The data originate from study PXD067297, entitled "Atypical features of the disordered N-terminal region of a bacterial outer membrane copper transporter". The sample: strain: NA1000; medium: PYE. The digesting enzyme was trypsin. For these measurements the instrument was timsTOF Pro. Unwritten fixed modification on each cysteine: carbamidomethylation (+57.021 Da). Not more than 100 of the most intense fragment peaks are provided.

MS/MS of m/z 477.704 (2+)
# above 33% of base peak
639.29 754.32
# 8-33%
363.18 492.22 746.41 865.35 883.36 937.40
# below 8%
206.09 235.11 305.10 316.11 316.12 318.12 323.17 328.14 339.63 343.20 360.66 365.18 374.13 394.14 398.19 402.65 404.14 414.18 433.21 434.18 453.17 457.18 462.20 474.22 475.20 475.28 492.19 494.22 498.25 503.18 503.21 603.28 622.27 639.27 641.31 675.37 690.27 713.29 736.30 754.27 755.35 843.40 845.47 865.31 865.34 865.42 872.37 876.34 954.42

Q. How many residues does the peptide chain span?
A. Residues: 8.

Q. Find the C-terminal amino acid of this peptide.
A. Residue: arginine (R).

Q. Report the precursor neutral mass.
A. Take the m/z, subtract 1.00728, multiply what remains by 2, and you get 953.393 Da.

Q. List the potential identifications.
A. AEDFEGMR [secure]

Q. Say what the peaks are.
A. b3+ at 316.12; y3+ at 363.18; y4-H2O+ at 474.22; y4-NH3+ at 475.20; y4+ at 492.22; y5-NH3+ at 622.27; y5+ at 639.29; y6-H2O+ at 736.30; y6+ at 754.32; y7-H2O+ at 865.35; y7+ at 883.36

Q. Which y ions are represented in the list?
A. y3, y4, y5, y6 and y7.

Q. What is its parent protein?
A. Methionine aminopeptidase (map, A0A0H3C9X3), residues 23 to 30.

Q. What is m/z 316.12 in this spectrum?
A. Peak m/z 316.12 -> b3+: the first 3 residues (AED), charge 1+.